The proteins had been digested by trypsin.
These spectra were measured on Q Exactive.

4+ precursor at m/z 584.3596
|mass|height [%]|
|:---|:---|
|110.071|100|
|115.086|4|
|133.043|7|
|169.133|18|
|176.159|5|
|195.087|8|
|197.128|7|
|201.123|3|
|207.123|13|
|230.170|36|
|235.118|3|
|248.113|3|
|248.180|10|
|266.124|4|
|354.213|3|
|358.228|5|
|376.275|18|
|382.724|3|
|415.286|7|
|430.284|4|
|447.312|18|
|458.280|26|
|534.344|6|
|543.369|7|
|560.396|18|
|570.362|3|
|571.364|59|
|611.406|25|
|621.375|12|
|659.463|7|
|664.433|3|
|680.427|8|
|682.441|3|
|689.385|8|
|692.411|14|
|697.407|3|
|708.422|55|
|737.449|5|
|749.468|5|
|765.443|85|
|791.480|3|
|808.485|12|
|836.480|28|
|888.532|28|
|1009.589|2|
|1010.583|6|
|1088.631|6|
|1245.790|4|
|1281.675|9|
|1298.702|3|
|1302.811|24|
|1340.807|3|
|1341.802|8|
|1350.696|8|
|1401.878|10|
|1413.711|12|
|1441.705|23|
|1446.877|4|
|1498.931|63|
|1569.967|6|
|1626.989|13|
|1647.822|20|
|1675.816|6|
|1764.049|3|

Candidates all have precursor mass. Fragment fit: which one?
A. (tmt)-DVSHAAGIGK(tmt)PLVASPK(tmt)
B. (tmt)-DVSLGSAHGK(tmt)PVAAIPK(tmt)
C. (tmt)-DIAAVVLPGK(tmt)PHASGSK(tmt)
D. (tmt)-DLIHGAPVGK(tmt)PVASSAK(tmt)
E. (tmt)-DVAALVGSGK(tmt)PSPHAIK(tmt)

Option D. How many b and y ions does each candidate match? 2 for A, 2 for B, 2 for C, 20 for D and 2 for E.

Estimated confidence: 0.99
Peaks accounted for: 376.275 y1, 447.312 y2, 534.344 y3, 621.375 y4, 692.411 y5, 791.480 y6, 888.532 y7, 1245.790 y8, 1302.811 y9, 1401.878 y10, 1498.931 y11, 1569.967 y12, 1626.989 y13, 1764.049 y14, 458.280 b2, 571.364 b3, 708.422 b4, 765.443 b5, 836.480 b6, 1446.877 b10, 430.284 a2, 543.369 a3, 680.427 a4, 737.449 a5, 808.485 a6, 169.133 internal PV-CO, 195.087 internal HG, 197.128 internal PV, 266.124 internal HGA, 415.286 internal GK(tmt), 611.406 internal PVGK(tmt), 110.071 H immonium, 230.170 whole tag